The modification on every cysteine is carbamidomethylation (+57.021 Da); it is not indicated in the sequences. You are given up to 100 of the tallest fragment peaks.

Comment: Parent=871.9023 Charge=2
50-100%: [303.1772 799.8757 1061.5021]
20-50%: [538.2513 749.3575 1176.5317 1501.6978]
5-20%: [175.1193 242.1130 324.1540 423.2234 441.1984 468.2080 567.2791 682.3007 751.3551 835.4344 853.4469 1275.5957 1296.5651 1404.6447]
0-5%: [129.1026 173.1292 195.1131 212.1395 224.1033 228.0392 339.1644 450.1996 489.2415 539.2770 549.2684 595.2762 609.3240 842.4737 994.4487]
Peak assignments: 175.1193 y1; 303.1772 y2; 489.2415 y4; 749.3575 y6; 1061.5021 y9; 1176.5317 y10; 1275.5957 y11; 1404.6447 y12; 1501.6978 y13; 751.3551 y13++; 799.8757 y14++; 242.1130 b3; 339.1644 b4; 468.2080 b5; 567.2791 b6; 682.3007 b7; 994.4487 b10; 224.1033 b3-H2O; 450.1996 b5-H2O; 549.2684 b6-H2O; 195.1131 internal-PP; 324.1540 internal-PPE; 423.2234 internal-PPEV; 441.1984 internal-PEVD; 538.2513 internal-PPEVD
Sequence: SGPPEVDPSQPYADQR
Posterior probability: 0.99
Could also be: none close
PTMs: none
Elemental formula: C74H111N21O28
Theoretical neutral mass: 1741.7907 Da
Precursor error: -0.4 ppm
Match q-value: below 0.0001
Taxon: Myxococcus xanthus
Neutral mass: 1741.790 Da
Stretches of unproven order: S1-G2, P8-Q10, P11-Y12, A13-D14

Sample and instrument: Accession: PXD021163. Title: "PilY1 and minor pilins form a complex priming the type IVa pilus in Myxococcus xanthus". The sample under study is from Myxococcus xanthus DK 1622. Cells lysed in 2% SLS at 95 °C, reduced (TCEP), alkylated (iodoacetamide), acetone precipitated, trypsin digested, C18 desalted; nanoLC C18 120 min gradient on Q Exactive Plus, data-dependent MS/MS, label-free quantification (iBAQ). Conditions of this sample: strain: DK1622 derivative. Cleaved with trypsin.